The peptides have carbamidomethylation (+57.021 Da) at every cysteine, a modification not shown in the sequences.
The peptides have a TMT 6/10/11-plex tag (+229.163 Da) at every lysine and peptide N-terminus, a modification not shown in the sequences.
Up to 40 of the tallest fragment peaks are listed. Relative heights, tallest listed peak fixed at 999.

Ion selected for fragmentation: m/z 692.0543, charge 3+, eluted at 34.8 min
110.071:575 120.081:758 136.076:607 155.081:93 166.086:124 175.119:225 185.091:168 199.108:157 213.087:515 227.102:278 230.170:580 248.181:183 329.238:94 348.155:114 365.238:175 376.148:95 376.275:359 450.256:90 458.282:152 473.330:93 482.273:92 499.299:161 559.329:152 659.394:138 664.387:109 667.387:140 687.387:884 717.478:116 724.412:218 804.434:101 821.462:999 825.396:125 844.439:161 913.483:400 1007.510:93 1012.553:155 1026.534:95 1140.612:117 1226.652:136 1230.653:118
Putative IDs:
1) VETQPEVQLPGPAPNLR: 0.99
Mods: only the fixed ones
Molecular formula: C89[13C]4H153N24[15N]O28
Calculated mass: 2073.1421 Da
Precursor mass error: -0.5 ppm
Bonds covered: 12 of 16
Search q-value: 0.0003
Protein match: Neogenin (NEO1, Q92859)
Residues: 530-546
Organism: Homo sapiens
Observed mass: 2073.141 Da
Order taken from the database: P5-E6, P12-A13, P14-L16
What each peak is:
110.071 575 ?
120.081 758 ?
136.076 607 ?
155.081 93 ?
166.086 124 ?
175.119 225 y(1)
185.091 168 ?
199.108 157 ?
213.087 515 ?
227.102 278 ?
230.170 580 intact tag
248.181 183 ?
329.238 94 b(1)
348.155 114 ?
365.238 175 ?
376.148 95 ?
376.275 359 ?
450.256 90 ?
458.282 152 b(2)
473.330 93 ?
482.273 92 y(4)-NH3
499.299 161 y(4)
559.329 152 b(3)
659.394 138 a(4)
664.387 109 ?
667.387 140 y(6)
687.387 884 b(4)
717.478 116 ?
724.412 218 y(7)
804.434 101 y(8)-NH3
821.462 999 y(8)
825.396 125 ?
844.439 161 ?
913.483 400 b(6)
1007.510 93 ?
1012.553 155 b(7)
1026.534 95 ?
1140.612 117 b(8)
1226.652 136 ?
1230.653 118 ?

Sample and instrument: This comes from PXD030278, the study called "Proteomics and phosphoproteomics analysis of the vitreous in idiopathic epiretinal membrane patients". Biological source: Homo sapiens. Experimental condition: material: vitreous humor. Digestion protease: trypsin. Tandem mass spectra were obtained on Orbitrap Exploris 480 by means of HCD fragmentation.